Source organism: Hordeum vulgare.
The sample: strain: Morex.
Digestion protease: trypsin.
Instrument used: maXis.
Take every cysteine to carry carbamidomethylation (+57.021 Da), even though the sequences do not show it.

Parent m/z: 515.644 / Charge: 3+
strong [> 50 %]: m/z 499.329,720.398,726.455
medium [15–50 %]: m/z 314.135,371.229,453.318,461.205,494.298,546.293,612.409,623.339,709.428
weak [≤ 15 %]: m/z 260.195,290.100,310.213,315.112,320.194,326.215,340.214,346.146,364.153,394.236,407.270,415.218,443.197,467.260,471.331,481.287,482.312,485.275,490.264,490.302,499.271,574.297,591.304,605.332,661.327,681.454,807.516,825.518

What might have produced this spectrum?
KLGSILNVPESFLK - 0.99

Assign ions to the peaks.
260.195 [y2+] | 407.270 [y3+] | 494.298 [y4+] | 623.339 [y5+] | 720.398 [y6+] | 467.260 [y8++] | 499.329 [b5+] | 612.409 [b6+] | 726.455 [b7+] | 825.518 [b8+] | 605.332 [y5-H2O+] | 709.428 [b7-NH3+] | 807.516 [b8-H2O+] | 471.331 [a5+] | 314.135 [PES internal] | 364.153 [ESF internal] | 371.229 [LGSI internal] | 461.205 [PESF internal]

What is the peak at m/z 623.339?
Peak at m/z 623.339, assigned y5+: the last 5 residues (ESFLK), charge 1+.

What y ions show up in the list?
y2, y3, y4, y5, y6 and y8.

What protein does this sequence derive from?
Glutamine amidotransferase (F2D4K4), residues 402 to 415 (not unique: other genes encoding it, 3).